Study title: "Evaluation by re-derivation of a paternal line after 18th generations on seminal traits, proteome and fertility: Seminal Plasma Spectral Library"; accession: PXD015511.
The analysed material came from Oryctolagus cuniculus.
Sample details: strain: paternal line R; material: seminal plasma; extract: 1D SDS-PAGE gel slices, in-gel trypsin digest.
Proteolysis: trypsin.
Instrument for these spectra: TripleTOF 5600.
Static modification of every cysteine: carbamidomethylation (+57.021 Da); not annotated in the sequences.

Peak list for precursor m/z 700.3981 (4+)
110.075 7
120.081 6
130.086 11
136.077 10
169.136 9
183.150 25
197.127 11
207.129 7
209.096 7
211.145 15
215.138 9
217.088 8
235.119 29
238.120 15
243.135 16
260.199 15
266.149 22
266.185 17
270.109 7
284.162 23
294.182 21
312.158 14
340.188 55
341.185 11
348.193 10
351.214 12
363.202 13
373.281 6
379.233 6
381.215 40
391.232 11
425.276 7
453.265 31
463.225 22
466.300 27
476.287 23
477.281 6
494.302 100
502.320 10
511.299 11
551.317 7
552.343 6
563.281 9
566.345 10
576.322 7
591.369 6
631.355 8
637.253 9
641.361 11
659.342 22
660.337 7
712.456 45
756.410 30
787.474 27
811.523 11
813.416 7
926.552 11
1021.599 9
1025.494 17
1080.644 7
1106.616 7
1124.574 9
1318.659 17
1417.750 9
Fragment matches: y6 at 712.46, b3-H2O at 238.12, y2 at 260.20, y8 at 926.55, y1-NH3 at 130.09, y7 at 811.52, y4 at 502.32, y12-NH3 2+ at 631.36, y10 at 1080.64, y3 at 373.28
Call: ASPPVSLPPVPHLDLTPGPDVPLEILK
Match probability: 0.90
Modified residues: none | Chemical formula: C131H212N30O37 | Error: +0.1 ppm | Backbone bonds with an ion: 7 of 26 | Protein: Legumain (LGMN, G1SPJ6) | Position in protein: 292-318 | Stretches of unproven order: A1-P17, G18-P19, P22-L23, L26-K27